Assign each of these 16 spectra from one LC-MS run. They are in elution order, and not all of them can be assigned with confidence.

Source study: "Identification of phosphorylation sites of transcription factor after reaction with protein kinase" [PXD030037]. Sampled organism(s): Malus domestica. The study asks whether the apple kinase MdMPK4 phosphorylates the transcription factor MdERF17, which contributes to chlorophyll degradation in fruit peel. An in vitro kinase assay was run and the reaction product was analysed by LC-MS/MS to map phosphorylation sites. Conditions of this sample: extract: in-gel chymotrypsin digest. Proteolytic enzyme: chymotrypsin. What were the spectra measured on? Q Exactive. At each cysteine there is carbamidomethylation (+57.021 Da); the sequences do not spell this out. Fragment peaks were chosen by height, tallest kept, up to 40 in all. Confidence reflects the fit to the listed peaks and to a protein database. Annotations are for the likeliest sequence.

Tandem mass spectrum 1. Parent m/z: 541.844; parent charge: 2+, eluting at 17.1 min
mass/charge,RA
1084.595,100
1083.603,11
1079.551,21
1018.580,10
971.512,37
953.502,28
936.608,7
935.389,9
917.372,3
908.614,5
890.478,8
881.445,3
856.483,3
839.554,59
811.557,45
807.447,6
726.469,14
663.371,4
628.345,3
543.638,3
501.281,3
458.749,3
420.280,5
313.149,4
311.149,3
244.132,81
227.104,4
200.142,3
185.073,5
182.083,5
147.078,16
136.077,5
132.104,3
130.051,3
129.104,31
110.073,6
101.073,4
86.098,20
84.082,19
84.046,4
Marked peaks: 147.078 [y1], 244.132 [y2], 726.469 [b6], 839.554 [b7], 420.280 [b7++], 936.608 [b8], 130.051 [y1-NH3], 227.104 [y2-NH3], 811.557 [a7], 908.614 [a8], 84.046 [immonium E-H2O], 84.082 [immonium K-NH3], 86.098 [immonium L/I], 101.073 [immonium Q]
Best match: KKRIEAIPQ
ID confidence: 0.75
Next best: n/a

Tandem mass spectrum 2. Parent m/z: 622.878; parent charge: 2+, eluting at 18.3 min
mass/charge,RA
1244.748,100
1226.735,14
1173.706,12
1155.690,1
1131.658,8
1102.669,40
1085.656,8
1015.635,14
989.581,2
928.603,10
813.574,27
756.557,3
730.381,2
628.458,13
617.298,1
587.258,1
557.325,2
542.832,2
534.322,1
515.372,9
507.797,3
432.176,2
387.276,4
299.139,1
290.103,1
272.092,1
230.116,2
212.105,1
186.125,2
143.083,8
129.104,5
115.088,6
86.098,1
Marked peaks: 387.276 [y3], 515.372 [y4], 628.458 [y5], 756.557 [y6], 813.574 [y7], 928.603 [y8], 1015.635 [y9], 1102.669 [y10], 1173.706 [y11], 143.083 [b2], 230.116 [b3], 432.176 [b5], 617.298 [b7], 730.381 [b8], 507.797 [b10++], 557.325 [b11++], 542.832 [y10-H2O++], 1155.690 [y11-H2O], 212.105 [b3-H2O], 299.139 [b4-H2O], 115.088 [a2], 1244.748 [precursor], 186.125 [GK internal], 272.092 [SSD-H2O internal], 290.103 [SSD internal], 86.098 [immonium L/I]
Best match: AASSDGKIKRVL
ID confidence: 0.99
Next best: n/a

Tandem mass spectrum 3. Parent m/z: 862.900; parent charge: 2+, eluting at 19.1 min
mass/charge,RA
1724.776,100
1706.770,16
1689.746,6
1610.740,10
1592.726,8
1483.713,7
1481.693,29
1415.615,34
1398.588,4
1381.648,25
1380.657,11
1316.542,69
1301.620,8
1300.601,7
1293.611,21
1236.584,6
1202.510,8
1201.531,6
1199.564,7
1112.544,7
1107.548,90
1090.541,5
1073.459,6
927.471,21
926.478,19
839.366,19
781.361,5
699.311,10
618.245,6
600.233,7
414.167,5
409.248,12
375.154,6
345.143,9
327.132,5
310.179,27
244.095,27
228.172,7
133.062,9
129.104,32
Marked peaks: 310.179 [y2], 409.248 [y3], 1107.548 [y9], 1236.584 [y10], 1293.611 [y11], 1380.657 [y12], 1481.693 [y13], 1610.740 [y14], 244.095 [b2], 345.143 [b3], 618.245 [b6], 1201.531 [b11], 1316.542 [b12], 1415.615 [b13], 1090.541 [y9-NH3], 1592.726 [y14-H2O], 327.132 [b3-H2O], 414.167 [b4-H2O], 600.233 [b6-H2O], 1398.588 [b13-NH3], 699.311 [b13-H2O++], 1724.776 [precursor], 228.172 [VK internal], 375.154 [Q(deam)TSG internal]
Best match: NQ(deam)TSGEPSERNDVKY
ID confidence: 0.70
Next best: N(deam)QTSGEPSERNDVKY (0.30)
Positional isomers that this scan does not fully resolve.

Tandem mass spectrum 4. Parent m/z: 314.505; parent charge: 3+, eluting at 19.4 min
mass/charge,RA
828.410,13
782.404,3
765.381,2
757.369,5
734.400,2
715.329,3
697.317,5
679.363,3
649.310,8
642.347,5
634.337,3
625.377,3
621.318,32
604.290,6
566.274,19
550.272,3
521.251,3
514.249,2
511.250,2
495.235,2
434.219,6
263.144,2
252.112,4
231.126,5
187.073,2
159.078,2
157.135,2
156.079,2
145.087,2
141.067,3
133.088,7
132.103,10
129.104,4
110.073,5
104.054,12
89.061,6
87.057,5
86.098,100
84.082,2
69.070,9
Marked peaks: 132.103 [y1], 263.144 [y2], 514.249 [y4], 642.347 [y5], 757.369 [y6], 828.410 [y7], 679.363 [b6], 157.135 [a2], 159.078 [AD-CO internal], 187.073 [AD internal], 252.112 [HN internal], 495.235 [DKHN internal], 511.250 [KHNM internal], 84.082 [immonium K-NH3], 86.098 [immonium L/I], 87.057 [immonium N], 104.054 [immonium M], 110.073 [immonium H]
Best match: IADKHNML
ID confidence: 0.99
Next best: n/a

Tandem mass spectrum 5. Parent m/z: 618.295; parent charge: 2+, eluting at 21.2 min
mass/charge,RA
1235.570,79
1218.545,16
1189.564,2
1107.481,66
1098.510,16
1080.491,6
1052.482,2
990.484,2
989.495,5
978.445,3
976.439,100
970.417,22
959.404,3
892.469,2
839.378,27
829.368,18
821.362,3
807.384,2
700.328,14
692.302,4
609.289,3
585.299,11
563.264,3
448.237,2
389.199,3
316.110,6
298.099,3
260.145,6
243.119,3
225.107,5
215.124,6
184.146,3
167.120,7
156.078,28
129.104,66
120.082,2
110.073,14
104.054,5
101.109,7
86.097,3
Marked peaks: 156.078 [y1], 316.110 [y2], 585.299 [y4], 700.328 [y5], 829.368 [y6], 976.439 [y7], 1107.481 [y8], 260.145 [b2], 807.384 [b6], 298.099 [y2-H2O], 959.404 [y7-NH3], 243.119 [b2-NH3], 389.199 [b3-H2O], 101.109 [a1], 609.289 [precursor-H2O++], 1235.570 [precursor], 86.097 [immonium L/I], 104.054 [immonium M], 110.073 [immonium H], 120.082 [immonium F]
Best match: KMFEDRLCH
ID confidence: 0.99
Next best: n/a

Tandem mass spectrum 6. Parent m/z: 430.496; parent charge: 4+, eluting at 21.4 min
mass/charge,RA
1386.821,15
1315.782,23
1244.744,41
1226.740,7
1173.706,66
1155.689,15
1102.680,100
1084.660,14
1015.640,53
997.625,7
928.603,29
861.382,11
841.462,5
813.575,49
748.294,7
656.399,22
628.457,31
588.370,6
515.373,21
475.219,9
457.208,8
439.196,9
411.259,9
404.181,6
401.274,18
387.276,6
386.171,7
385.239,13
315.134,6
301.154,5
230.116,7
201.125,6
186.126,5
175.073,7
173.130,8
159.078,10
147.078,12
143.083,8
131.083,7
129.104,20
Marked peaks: 387.276 [y3], 515.373 [y4], 628.457 [y5], 813.575 [y7], 928.603 [y8], 1015.640 [y9], 1173.706 [y11], 1244.744 [y12], 1315.782 [y13], 1386.821 [y14], 175.073 [b2], 404.181 [b5], 475.219 [b6], 997.625 [y9-H2O], 1084.660 [y10-H2O], 1155.689 [y11-H2O], 1226.740 [y12-H2O], 315.134 [b4-H2O], 386.171 [b5-H2O], 457.208 [b6-H2O], 147.078 [a2], 131.083 [SA-CO internal], 143.083 [AA internal], 159.078 [SA internal], 186.126 [GK internal], 230.116 [SAA internal], 301.154 [DGK internal]
Best match: SSSAAAAASSDGKIKRVL
ID confidence: 0.99
Next best: n/a

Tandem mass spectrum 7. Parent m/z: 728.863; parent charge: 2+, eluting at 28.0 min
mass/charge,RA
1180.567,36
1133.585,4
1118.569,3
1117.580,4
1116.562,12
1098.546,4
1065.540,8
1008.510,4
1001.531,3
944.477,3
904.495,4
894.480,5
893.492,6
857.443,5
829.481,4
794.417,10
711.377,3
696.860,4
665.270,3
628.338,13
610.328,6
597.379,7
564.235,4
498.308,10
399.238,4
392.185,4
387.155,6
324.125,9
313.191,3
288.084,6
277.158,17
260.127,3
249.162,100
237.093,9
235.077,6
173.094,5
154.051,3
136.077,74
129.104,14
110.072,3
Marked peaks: 237.093 [y2], 324.125 [y3], 794.417 [y7], 893.492 [y8], 1008.510 [y9], 1065.540 [y10], 1180.567 [y11], 277.158 [b2], 392.185 [b3], 564.235 [b5], 904.495 [b8], 1133.585 [b10], 173.094 [y2-CH4SO], 260.127 [y3-CH4SO], 829.481 [y8-CH4SO], 1001.531 [y10-CH4SO], 1116.562 [b10-NH3], 249.162 [a2], 696.860 [precursor-CH4SO++], 235.077 [SM(ox) internal], 288.084 [DGD internal], 387.155 [DGDV internal], 136.077 [immonium Y]
Best match: YIDGDVKLTQSM(ox)A
ID confidence: 0.99
Next best: n/a

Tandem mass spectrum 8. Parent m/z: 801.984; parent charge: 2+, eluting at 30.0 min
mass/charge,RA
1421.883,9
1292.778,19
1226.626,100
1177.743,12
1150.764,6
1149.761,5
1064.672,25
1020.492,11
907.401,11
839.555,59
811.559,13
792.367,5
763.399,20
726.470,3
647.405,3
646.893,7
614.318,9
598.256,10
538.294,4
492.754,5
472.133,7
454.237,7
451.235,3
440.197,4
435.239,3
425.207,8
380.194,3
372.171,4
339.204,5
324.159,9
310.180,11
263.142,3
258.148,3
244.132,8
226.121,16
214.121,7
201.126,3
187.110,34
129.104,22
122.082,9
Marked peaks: 310.180 [y2], 425.207 [y3], 538.294 [y4], 763.399 [y6], 726.470 [b6], 839.555 [b7], 1064.672 [b9], 1177.743 [b10], 1292.778 [b11], 646.893 [b11++], 811.559 [a7], 1149.761 [a10], 339.204 [IPQ internal], 454.237 [PQID internal], 1150.764 [a10 13C]
Best match: KKRIEAIPQIDKY with an M+1 precursor
ID confidence: 0.90
Next best: n/a

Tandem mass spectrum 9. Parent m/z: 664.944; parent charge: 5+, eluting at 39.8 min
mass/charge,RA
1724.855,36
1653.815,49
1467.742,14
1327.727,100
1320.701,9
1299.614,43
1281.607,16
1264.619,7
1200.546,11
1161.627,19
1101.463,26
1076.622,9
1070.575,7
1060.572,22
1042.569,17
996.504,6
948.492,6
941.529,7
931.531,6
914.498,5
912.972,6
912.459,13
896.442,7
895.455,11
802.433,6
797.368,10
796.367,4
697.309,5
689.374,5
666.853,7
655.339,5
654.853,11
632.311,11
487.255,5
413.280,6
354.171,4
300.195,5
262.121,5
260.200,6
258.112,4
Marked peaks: 260.200 [y2], 1467.742 [y13], 1653.815 [y15], 912.459 [y17++], 300.195 [b3], 895.455 [b9], 996.504 [b10], 1299.614 [b13], 1281.607 [b13-H2O], 258.112 [AGE internal]
Best match: VVTAAHCGVTTSDVVVAGEFDQ(deam)GSSSEKIQKL
ID confidence: 0.75
Next best: VVTAAHCGVTTSDVVVAGEFDQGSSSEKIQ(deam)KL (0.10)
Positional isomers that this scan does not fully resolve.

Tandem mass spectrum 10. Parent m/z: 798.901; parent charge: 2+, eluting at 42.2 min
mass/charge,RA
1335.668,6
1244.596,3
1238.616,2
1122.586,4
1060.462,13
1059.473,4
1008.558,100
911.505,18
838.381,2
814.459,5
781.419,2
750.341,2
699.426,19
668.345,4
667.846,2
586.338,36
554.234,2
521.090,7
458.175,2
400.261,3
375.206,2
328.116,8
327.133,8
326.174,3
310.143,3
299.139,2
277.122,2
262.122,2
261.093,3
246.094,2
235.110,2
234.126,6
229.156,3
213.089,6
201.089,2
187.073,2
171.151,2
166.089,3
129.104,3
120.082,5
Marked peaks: 586.338 [y6], 699.426 [y7], 814.459 [y8], 911.505 [y9], 1008.558 [y10], 1238.616 [y12], 1335.668 [y13], 668.345 [y13++], 262.122 [b2], 234.126 [a2], 213.089 [PD internal], 310.143 [N(deam)PP internal], 326.174 [PDI internal], 328.116 [PDN(deam) internal], 120.082 [immonium F]
Best match: NFPDN(deam)PPDIPGGRSL
ID confidence: 0.70
Next best: n/a

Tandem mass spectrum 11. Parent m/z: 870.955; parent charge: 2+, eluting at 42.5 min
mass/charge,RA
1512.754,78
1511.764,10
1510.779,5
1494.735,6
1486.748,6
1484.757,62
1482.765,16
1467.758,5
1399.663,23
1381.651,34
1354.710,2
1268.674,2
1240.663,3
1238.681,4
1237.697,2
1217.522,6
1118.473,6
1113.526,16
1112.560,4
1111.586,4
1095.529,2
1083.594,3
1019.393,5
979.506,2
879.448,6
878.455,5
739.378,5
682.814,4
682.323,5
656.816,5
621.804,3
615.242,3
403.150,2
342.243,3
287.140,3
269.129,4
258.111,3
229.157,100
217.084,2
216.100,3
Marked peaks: 229.157 [y2], 342.243 [y3], 1238.681 [y11], 216.100 [b2], 287.140 [b3], 1113.526 [b10], 656.816 [b12++], 1399.663 [b13], 1512.754 [b14], 269.129 [b3-H2O], 1095.529 [b10-H2O], 1381.651 [b13-H2O], 1494.735 [b14-H2O], 1484.757 [a14], 217.084 [N(deam)T internal], 258.111 [Q(deam)Q internal], 739.378 [PDRLQ(deam)Q internal]
Best match: TNAN(deam)TPDRLQ(deam)QASLPL
ID confidence: 0.60
Next best: TN(deam)AN(deam)TPDRLQQASLPL (0.20)
Positional isomers that this scan does not fully resolve.

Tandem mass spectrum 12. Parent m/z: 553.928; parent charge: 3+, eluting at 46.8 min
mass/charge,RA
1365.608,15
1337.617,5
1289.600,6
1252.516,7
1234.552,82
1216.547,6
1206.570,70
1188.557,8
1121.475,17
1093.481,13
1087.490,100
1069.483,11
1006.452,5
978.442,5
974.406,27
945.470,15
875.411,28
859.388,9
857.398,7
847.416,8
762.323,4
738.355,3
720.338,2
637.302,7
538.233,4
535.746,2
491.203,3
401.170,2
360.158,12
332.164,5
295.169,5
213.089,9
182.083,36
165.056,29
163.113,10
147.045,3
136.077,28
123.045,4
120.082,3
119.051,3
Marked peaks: 182.083 [y1], 295.169 [y2], 401.170 [b4], 538.233 [b5], 637.302 [b6], 738.355 [b7], 875.411 [b8], 1087.490 [b10], 1234.552 [b11], 1365.608 [b12], 720.338 [b7-H2O], 857.398 [b8-H2O], 1069.483 [b10-H2O], 1216.547 [b11-H2O], 847.416 [a8], 1206.570 [a11], 1337.617 [a12], 213.089 [PD internal], 360.158 [PDF internal], 491.203 [PDFM internal], 120.082 [immonium F], 136.077 [immonium Y]
Best match: LN(deam)GDHVTHPDFMLY
ID confidence: 0.95
Next best: n/a

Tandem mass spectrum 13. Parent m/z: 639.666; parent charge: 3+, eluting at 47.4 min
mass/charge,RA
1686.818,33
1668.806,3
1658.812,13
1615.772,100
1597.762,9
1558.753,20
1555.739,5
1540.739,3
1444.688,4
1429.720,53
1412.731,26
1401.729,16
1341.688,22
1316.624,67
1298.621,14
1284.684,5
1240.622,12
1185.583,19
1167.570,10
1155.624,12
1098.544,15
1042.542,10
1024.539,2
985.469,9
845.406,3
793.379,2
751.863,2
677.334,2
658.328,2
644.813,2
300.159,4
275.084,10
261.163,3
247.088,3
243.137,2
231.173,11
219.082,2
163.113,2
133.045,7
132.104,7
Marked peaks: 132.104 [y1], 231.173 [y2], 275.084 [b3], 985.469 [b9], 1098.544 [b10], 1185.583 [b11], 1316.624 [b12], 1429.720 [b13], 1558.753 [b14], 1615.772 [b15], 1686.818 [b16], 1167.570 [b11-H2O], 1298.621 [b12-H2O], 1540.739 [b14-H2O], 1597.762 [b15-H2O], 1668.806 [b16-H2O], 247.088 [a3], 1658.812 [a16], 219.082 [SM internal], 243.137 [EI internal], 300.159 [LEG internal], 133.045 [immonium C(cam)]
Best match: GGCPKERAEISMLEGAVL
ID confidence: 0.99
Next best: n/a

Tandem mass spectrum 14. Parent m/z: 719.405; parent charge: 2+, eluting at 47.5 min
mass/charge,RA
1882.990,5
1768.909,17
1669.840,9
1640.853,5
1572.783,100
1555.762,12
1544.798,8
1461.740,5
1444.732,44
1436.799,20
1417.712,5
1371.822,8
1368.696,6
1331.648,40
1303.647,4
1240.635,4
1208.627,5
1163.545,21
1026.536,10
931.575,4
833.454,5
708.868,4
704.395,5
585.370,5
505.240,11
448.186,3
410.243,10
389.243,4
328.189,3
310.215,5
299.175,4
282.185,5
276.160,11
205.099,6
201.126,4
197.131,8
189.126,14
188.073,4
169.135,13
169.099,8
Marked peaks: nothing assigned
Best match: no confident match

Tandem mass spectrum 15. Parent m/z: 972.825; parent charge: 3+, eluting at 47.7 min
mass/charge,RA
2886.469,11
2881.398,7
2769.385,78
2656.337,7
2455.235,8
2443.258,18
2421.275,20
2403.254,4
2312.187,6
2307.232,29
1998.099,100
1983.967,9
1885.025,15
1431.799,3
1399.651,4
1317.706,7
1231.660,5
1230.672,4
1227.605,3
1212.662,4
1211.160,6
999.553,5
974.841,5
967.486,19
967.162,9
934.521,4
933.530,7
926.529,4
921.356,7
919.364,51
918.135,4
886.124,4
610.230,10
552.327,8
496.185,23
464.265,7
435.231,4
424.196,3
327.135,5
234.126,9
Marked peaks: 464.265 [y4], 933.530 [y8], 1230.672 [y11], 1317.706 [y12], 1885.025 [y18], 1998.099 [y19], 999.553 [y19++], 2307.232 [y22], 2421.275 [y23], 496.185 [b4], 610.230 [b5], 919.364 [b8], 1399.651 [b13], 1212.662 [y11-H2O], 2403.254 [y23-H2O], 234.126 [a2]
Best match: NFPDNPPDIPGGRSLSPAEIQVEAARF plus a sodium ion in place of a proton (+21.982 Da), site not determined
ID confidence: 0.40
Next best: n/a

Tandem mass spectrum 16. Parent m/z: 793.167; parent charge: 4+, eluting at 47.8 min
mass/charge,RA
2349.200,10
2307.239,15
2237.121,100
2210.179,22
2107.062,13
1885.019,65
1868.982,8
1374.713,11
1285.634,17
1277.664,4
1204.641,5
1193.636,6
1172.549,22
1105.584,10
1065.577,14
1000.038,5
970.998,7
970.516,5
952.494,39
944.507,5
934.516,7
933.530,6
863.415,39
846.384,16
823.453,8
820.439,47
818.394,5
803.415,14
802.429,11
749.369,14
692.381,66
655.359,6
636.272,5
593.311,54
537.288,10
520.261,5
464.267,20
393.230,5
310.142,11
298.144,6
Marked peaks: 393.230 [y3], 464.267 [y4], 593.311 [y5], 692.381 [y6], 820.439 [y7], 933.530 [y8], 1885.019 [y18], 2210.179 [y21], 1105.584 [y21++], 2307.239 [y22], 537.288 [b4], 749.369 [b6], 863.415 [b7], 1172.549 [b10], 1285.634 [b11], 2237.121 [b21], 802.429 [y7-H2O], 803.415 [y7-NH3], 520.261 [b4-NH3], 846.384 [b7-NH3], 298.144 [PAE internal], 310.142 [PPD internal], 636.272 [PDNPPD internal]
Best match: KFNFPDNPPDIPGGRSLSPAEIQVEAARF
ID confidence: 0.90
Next best: n/a